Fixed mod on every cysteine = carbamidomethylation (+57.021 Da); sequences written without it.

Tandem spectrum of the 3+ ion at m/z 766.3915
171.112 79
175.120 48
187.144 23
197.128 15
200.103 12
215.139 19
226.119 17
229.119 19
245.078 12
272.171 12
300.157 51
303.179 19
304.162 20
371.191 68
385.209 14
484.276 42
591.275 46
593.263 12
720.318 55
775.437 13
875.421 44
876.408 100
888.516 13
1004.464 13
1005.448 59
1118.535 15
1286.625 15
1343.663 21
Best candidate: AVEAIIDELGPAIEGVEASEQ[Deamidated]R - strong, 95%
PTMs: deamidation on Q21 | Intensity explained: 76% | Cleavages seen: 13 of 21 | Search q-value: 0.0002 | Protein: Phosphopyruvate hydratase (eno, A0ACD4B373) | Residues: 67-88 | Neutral mass: 2296.153 Da | Order not shown by the fragments: A1-V2, I6-L9, P11-A12, G15-V16, A18-E20
Assignments:
- 171.112: b2
- 175.120: y1
- 226.119: int GPA
- 229.119: int VE
- 245.078: int DE
- 300.157: b3
- 304.162: y2
- 371.191: b4
- 484.276: b5
- 591.275: y5
- 720.318: y6
- 876.408: y8
- 1005.448: y9
- 1118.535: y10
- 1286.625: y12
- 1343.663: y13

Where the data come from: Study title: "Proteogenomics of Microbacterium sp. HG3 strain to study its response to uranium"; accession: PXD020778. Organism: Microbacterium sp. Recorded for this sample: strain: HG3. Peptides were generated by digestion with trypsin. MS/MS acquired on Q Exactive HF.